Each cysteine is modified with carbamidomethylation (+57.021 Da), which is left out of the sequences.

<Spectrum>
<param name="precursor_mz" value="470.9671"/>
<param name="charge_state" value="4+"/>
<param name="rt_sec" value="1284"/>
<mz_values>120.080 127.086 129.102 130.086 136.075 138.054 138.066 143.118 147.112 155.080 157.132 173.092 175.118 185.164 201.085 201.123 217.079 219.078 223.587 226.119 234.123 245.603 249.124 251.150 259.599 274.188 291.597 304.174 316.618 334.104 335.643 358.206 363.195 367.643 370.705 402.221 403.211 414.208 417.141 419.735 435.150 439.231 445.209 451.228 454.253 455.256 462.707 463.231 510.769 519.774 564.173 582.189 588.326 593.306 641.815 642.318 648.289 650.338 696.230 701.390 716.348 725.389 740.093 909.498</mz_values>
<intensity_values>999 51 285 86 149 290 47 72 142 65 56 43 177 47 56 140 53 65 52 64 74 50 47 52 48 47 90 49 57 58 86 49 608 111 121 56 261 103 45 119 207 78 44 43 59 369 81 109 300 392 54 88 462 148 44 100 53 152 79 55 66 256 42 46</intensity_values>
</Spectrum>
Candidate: AM[Oxidation]DTM[Oxidation]NFEALHGKPMR [99%]
Modifications: oxidation on M2 and oxidation on M5
Elemental formula: C78H125N23O25S3
Error: +0.7 ppm
Matched intensity: 62%
Bond coverage: 12 of 15
Observed mass: 1879.839 Da
Residues the ladder does not order: A1-M2, G12-K13, P14-M15
What each peak is:
120.080	Imm-F
363.195	y6 2+
588.326	y5
519.774	y9 2+
455.256	y8 2+
510.769	y9-H2O 2+
403.211	y3
725.389	y6
435.150	b4
175.118	y1
650.338	y11 2+
593.306	y10 2+
419.735	y7 2+
582.189	b5
696.230	b6
219.078	b2
155.080	b2-CH4SO
334.104	b3
201.085	int. EA
564.173	b5-H2O
217.079	int. DT
251.150	int. LH
909.498	y8
417.141	b4-H2O
641.815	y11-NH3 2+
451.228	int. EALH
173.092	int. EA-CO

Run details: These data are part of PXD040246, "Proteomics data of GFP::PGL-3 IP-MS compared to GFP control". Source species: Caenorhabditis elegans. Immunoprecipitation-mass spectrometry was used to identify protein components of PGL granules in heat-stressed Caenorhabditis elegans embryos. GFP::PGL-3 was pulled down with GFP-Trap beads from extracts of embryos grown at 26 °C and compared with a GFP-only control pull-down. Sample details: material: embryos; treatment: heat stress (26 °C); extract: GFP-Trap immunoprecipitation. Digestion was done with trypsin. Instrument: Orbitrap Exploris 480, HCD.